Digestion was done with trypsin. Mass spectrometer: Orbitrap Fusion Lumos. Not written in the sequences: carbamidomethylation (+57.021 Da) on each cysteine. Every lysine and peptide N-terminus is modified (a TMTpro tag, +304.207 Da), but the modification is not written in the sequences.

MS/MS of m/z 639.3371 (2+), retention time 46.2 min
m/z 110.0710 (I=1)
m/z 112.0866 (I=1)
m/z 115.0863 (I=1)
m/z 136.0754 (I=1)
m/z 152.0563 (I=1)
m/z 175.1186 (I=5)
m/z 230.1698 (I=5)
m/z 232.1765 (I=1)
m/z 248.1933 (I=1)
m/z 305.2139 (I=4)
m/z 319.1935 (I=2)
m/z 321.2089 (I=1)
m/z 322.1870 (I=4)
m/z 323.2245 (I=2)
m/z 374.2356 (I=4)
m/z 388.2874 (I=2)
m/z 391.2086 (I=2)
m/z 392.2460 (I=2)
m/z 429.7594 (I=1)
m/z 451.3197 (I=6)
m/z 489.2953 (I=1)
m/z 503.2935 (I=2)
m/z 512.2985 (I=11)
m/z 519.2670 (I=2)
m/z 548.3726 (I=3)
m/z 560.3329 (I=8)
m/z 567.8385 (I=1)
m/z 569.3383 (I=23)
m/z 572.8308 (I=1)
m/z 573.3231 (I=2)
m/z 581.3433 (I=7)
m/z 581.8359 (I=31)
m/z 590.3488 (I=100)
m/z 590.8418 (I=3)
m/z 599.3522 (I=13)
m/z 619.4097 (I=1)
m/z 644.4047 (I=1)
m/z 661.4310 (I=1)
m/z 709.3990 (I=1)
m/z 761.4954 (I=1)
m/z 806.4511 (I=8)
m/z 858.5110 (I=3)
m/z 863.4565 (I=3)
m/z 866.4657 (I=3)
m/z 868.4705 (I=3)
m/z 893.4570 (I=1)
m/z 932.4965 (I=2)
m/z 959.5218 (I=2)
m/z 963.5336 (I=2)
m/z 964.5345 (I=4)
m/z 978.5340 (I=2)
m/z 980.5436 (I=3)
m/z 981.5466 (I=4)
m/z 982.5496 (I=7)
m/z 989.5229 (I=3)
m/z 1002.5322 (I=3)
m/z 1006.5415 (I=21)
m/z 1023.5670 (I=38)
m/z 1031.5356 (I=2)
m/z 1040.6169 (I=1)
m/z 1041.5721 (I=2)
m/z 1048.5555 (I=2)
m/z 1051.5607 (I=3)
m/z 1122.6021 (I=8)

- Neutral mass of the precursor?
  Neutral mass: 1276.660 Da; formula: (m/z − 1.00728) × 2.

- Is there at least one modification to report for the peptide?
  Yes, the peptide bears phosphorylation on S5.

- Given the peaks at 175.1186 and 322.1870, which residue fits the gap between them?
  Observed difference: 147.0684. Matching residue: phenylalanine (F). Residue mass: 147.0684.

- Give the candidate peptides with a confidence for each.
  SLRQS(+79.97)FR
Estimated probability: 99%
Runners-up: none close

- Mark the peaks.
  112.0866 is R-NH3 immonium | 175.1186 is y1+ | 305.2139 is tag ion | 322.1870 is y2+ | 391.2086 is y3-H3PO4+ | 392.2460 is b1+ | 429.7594 is b5-H3PO4++ | 503.2935 is b6-H3PO4++ | 519.2670 is y4-H3PO4+ | 590.3488 is prec-H3PO4++ | 644.4047 is b3-NH3+ | 661.4310 is b3+ | 858.5110 is b5-H3PO4+

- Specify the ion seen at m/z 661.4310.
  At m/z 661.4310: b3+, corresponding to the first 3 residues (SLR), charge 1+.

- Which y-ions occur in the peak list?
  y1 and y2.